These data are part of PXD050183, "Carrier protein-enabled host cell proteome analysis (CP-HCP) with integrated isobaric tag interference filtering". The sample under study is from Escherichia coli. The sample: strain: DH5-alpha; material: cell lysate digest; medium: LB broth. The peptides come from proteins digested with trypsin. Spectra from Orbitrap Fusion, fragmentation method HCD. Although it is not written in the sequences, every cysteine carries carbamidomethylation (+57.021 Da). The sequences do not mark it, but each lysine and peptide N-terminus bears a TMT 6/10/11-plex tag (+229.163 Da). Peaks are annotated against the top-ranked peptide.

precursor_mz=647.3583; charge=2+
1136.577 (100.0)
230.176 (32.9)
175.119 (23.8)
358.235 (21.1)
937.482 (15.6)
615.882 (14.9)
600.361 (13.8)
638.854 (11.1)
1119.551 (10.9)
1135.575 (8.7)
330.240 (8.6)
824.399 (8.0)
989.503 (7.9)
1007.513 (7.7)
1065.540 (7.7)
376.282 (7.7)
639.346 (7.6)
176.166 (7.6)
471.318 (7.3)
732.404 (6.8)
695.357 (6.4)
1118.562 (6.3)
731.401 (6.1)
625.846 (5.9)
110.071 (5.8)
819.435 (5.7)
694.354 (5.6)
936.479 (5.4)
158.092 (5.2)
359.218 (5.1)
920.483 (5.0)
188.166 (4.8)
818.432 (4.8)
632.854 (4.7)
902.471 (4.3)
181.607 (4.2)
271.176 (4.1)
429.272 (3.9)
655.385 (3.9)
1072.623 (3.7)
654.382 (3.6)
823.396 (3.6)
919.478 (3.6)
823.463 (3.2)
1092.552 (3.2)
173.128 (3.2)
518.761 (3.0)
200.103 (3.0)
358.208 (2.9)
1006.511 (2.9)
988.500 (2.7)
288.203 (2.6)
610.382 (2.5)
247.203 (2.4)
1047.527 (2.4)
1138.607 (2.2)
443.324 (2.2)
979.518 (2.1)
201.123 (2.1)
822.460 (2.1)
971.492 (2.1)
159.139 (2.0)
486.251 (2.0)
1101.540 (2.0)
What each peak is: y1 +R at 175.119, y2 +L at 288.203, y6 at 694.354, y7 +E at 823.396, y8 +I at 936.479, b1 +Q at 358.235, b2 +I at 471.318, b3 +E at 600.361, b4 +M at 731.401, b5 +S at 818.432, b6 +T at 919.478, b7 +S at 1006.511, y1-NH3 at 158.092, y2-NH3 at 271.176, y3-NH3 at 358.208, b7-H2O at 988.500, a1 at 330.240, a2 at 443.324, parent-NH3^2 at 638.854
Peptide candidates:
1) QIEMSTSLR, 99%
Chemical formula: C51[13C]4H97N14[15N]O18S; Theoretical neutral mass: 1292.6961 Da; Mass error: +4.6 ppm; Explained intensity: 28%; Cleavages seen: 8 of 8; Precursor neutral mass: 1292.702 Da; Cleavage: one end was not made by the enzyme